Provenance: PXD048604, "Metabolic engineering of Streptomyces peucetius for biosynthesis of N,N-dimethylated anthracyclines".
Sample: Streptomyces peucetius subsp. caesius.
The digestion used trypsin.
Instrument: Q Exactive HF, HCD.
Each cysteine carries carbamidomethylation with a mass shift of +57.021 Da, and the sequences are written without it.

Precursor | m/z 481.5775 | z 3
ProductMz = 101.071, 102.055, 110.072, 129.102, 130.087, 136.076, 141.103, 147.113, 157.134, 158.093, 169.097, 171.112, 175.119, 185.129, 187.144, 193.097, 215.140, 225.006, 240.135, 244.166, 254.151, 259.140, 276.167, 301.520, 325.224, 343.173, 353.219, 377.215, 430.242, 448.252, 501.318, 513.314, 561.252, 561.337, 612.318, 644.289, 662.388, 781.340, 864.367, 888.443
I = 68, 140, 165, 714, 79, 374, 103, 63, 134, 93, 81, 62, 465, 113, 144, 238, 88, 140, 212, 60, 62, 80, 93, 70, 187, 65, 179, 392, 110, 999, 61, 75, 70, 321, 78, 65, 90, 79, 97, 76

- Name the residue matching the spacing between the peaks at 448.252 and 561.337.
  The gap comes to 113.085. The residue that fits is leucine or isoleucine (L/I), residue mass 113.084.

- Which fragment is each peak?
  175.119 y(1), 276.167 y(2), 377.215 y(3), 448.252 y(4), 561.337 y(5), 662.388 y(6), 781.340 b(7), 158.093 y(1)-NH3, 259.140 y(2)-NH3, 430.242 y(4)-H2O, 888.443 y(8)-H2O, 864.367 b(8)-H2O, 193.097 a(2), 157.134 int(LA-CO), 185.129 int(LA), 187.144 int(TL-CO), 215.140 int(TL), 102.055 immonium E, 136.076 immonium Y

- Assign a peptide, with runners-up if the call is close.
  GYKTSDETLATTR (0.99)

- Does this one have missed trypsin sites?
  1; cleavage was missed after K3.

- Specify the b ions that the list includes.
  b7.

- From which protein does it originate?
  3-hydroxyacyl-CoA dehydrogenase family protein (OGH68_25120, A0ABY6IE16), residues 155 to 167.